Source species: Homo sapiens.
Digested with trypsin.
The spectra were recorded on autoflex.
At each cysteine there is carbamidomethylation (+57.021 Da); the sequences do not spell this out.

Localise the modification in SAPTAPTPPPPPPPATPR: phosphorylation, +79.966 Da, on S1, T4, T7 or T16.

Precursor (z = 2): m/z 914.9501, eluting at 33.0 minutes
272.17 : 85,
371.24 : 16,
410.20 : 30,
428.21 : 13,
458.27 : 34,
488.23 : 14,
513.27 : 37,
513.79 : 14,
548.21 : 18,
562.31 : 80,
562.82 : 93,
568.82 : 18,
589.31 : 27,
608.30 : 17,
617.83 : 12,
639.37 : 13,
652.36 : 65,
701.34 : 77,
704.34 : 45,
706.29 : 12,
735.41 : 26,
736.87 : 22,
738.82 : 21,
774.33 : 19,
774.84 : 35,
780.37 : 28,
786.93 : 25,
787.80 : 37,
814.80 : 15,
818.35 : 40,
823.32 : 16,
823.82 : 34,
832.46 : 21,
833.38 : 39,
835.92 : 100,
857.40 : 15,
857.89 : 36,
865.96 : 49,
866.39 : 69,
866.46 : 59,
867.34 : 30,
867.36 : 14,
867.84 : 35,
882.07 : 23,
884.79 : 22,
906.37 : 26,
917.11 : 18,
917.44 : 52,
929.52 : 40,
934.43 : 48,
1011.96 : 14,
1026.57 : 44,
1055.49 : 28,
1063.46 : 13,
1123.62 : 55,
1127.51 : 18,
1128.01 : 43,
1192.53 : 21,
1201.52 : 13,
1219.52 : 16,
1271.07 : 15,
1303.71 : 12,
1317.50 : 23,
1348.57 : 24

Fits T7, not T4: b5+ at 428.21, y13++ at 701.34 and y14++ at 736.87. Putting the modification on T7 matches y13++ at 701.34, y14++ at 736.87 and y16++ at 835.92; putting it on S1 does not. On the basis of y11++ at 562.31, y10+ at 1026.57 and y11+ at 1123.62, the site that fits is T7, not T16. Site = T7; peptide = SAPTAPT[+79.9663]PPPPPPPATPR.

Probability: 99%
Matched peaks: y2+ 272.17; b5-H2O+ 410.20; b5+ 428.21; y10++ 513.79; int. PTAPT[+79.9663] 548.21; y11++ 562.31; y11++ iso1 562.82; b7-H3PO4+ 608.30; y13-H3PO4++ 652.36; y13++ 701.34; y7+ 735.41; y14++ 736.87; y16-H3PO4++ 786.93; y8+ 832.46; y16++ 835.92; prec-H3PO4++ 865.96; prec-H3PO4++ iso1 866.46; y9+ 929.52; y10+ 1026.57; y11+ 1123.62; y13-H3PO4+ 1303.71